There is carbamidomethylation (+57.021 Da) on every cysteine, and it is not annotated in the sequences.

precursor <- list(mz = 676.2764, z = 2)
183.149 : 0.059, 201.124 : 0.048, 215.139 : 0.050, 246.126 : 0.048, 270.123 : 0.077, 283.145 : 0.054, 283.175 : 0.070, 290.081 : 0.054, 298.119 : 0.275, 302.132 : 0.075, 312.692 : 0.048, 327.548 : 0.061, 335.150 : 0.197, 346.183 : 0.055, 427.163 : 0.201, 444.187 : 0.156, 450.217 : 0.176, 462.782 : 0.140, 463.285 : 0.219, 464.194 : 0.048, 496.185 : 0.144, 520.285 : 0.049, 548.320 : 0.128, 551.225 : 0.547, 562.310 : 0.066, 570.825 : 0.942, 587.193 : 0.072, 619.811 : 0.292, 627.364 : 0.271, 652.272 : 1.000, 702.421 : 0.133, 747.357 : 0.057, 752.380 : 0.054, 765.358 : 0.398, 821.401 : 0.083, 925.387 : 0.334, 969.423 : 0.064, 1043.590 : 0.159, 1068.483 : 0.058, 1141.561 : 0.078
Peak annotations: y2 = 335.15, y3 = 464.19, y4 = 551.23, y5 = 652.27, y6 = 765.36, y7 = 925.39, b2 = 298.12, b3 = 427.16, b4 = 587.19, a2 = 270.12, LT internal = 215.14, EC internal = 290.08
Top hit: [Gln->pyro-Glu]-QWECLTSECR
Match confidence: 99%
Modified residues: cyclisation to pyroglutamate on the N-terminus
Elemental formula: C55H82N16O20S2
Error: +3.7 ppm
Matched intensity: 46%
Cleavages seen: 7 of 9
Organism: Homo sapiens
Neutral mass: 1350.538 Da
Order taken from the database: Q1-W2, C9-R10

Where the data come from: In terms of species, the sample is from Homo sapiens. Sample conditions: run type: fraction series; material: cell lysate tryptic digest; method: 2D SCX-RP UHPLC-MS/MS, long gradients; fraction: SCX 5 mM salt step. The protein sample was treated with trypsin for digestion. The spectra were recorded with HCD fragmentation.